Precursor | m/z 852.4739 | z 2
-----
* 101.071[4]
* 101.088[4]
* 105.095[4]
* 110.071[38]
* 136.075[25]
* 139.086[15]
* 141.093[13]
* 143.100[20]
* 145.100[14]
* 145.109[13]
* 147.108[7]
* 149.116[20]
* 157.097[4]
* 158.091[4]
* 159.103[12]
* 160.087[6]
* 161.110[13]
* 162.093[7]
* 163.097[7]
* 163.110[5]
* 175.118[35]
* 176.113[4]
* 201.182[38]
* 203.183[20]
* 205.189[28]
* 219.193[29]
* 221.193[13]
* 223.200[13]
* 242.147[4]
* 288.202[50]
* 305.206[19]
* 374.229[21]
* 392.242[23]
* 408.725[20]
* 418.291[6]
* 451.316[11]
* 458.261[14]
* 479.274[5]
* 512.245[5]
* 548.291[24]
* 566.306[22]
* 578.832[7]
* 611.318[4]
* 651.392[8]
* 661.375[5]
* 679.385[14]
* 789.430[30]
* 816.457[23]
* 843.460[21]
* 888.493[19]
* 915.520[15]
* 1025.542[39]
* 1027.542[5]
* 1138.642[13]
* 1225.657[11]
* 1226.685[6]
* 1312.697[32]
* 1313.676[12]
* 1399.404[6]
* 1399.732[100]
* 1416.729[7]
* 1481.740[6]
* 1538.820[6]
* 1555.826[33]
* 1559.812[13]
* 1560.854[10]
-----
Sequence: [iTRAQ8plex]-SSSLHVLQMEIR [secure]
Mods: an iTRAQ 8-plex tag on the N-terminus
Chemical formula: C66[13C]7H126N21[15N]O22S
Theoretical neutral mass: 1702.9343 Da
Matched intensity: 52%
Bonds covered: 9 of 11
Organism: Trichinella pseudospiralis
Observed mass: 1702.933 Da
Peptide ends: one end was not made by the enzyme
Order not fixed by the main ion series: L7-Q8, M9-E10
Assigned peaks:
101.07	imm(Q)
110.07	imm(H)
158.09	y1-NH3
175.12	y1
242.15	int(LQ)
288.20	y2
392.24	b1
458.26	b6++
479.27	b2
548.29	y4
566.31	b3
578.83	b8++
651.39	a4
661.38	b4-H2O
679.39	b4
789.43	y6
816.46	b5
843.46	precursor-H2O++
888.49	y7
915.52	b6
1025.54	y8
1138.64	y9
1225.66	y10
1312.70	y11
1399.73	b10-NH3
1416.73	b10

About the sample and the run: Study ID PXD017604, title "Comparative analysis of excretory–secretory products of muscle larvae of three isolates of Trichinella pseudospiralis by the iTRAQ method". Sample species: Trichinella pseudospiralis. Sample details: material: excretory-secretory products of muscle larvae; time: muscle larva stage; isolates mixed: USA, Australia, Russia (2 channels each). Cleaved with trypsin. Tandem mass spectra were obtained on Q Exactive.